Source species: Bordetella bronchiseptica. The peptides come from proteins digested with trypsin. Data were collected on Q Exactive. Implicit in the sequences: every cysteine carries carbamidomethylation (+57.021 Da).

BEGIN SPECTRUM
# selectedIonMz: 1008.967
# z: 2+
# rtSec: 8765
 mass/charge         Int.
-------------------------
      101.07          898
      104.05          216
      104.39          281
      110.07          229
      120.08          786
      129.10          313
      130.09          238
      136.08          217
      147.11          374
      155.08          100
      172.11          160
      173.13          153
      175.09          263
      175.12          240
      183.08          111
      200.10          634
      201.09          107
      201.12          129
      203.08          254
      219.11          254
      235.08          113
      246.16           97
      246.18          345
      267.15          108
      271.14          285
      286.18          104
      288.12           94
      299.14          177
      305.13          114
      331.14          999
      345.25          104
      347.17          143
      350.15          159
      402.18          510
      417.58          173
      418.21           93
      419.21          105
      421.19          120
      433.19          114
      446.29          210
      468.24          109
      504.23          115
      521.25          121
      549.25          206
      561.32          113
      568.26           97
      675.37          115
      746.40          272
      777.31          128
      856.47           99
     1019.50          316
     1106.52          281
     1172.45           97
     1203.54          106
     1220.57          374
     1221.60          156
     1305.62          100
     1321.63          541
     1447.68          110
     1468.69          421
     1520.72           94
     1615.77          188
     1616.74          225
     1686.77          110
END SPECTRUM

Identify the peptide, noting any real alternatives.
1) MAQAFFTNSGSEANDTVVK, 0.99

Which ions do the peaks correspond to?
101.07 immonium Q | 104.05 immonium M | 120.08 immonium F | 129.10 y1-H2O | 130.09 y1-NH3 | 147.11 y1 | 172.11 internal AQ-CO | 173.13 internal TV-CO | 175.09 a2 | 183.08 internal EA-H2O | 200.10 internal AQ | 201.09 internal EA | 201.12 internal TV | 203.08 b2 | 219.11 internal AF | 246.18 y2 | 271.14 internal AQA | 288.12 internal SEA | 331.14 b3 | 345.25 y3 | 347.17 internal QAF | 402.18 b4 | 418.21 internal AQAF | 446.29 y4 | 521.25 a5 | 549.25 b5 | 561.32 y5 | 675.37 y6 | 746.40 y7 | 1019.50 y10 | 1106.52 y11 | 1203.54 y12-NH3 | 1220.57 y12 | 1321.63 y13 | 1468.69 y14 | 1615.77 y15 | 1686.77 y16

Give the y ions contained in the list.
y1, y2, y3, y4, y5, y6, y7, y10, y11, y12, y13, y14, y15 and y16.

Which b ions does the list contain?
b2, b3, b4 and b5.

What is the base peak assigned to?
m/z: 331.14 | Ion: b3 | Description: the first 3 residues (MAQ), charge 1+

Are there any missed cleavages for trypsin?
None present.